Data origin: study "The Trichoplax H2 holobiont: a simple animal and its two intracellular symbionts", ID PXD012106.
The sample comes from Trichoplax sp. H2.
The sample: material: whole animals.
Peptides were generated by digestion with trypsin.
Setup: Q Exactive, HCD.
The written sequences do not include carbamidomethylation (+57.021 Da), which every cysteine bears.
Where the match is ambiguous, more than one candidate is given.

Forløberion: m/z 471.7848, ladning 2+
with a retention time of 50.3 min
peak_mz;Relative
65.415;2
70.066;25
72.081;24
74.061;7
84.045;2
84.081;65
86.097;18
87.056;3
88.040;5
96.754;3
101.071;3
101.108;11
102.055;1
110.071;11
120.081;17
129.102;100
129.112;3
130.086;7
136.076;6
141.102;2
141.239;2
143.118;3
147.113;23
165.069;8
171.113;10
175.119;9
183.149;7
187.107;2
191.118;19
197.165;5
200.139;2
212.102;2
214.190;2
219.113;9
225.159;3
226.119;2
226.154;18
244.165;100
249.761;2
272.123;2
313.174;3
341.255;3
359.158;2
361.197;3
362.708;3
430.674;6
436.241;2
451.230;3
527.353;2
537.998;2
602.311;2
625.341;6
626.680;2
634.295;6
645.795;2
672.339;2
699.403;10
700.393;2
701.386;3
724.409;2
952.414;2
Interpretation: KIVSVGDPK (confidence 99%)
Mods: none; Cleavages seen: 5 of 8; Protein match: non-specific serine/threonine protein kinase (TRIADDRAFT_52215, B3RM32); Protein positions: 167-175; Measured neutral mass: 941.555 Da; Order not fixed by the main ion series: K1-I2, S4-V5, G6-D7
Annotation:
immonium P: 70.066
immonium V: 72.081
immonium K-NH3: 84.081
immonium L/I: 86.097
immonium D: 88.040
a1: 101.108
y1-H2O: 129.102
y1-NH3: 130.086
y1: 147.113
a2: 214.190
b2-NH3: 225.159
y2-H2O: 226.154
y2: 244.165
int VGD: 272.123
b3: 341.255
int SVGD: 359.158
b5: 527.353
y6: 602.311
b7: 699.403
y7: 701.386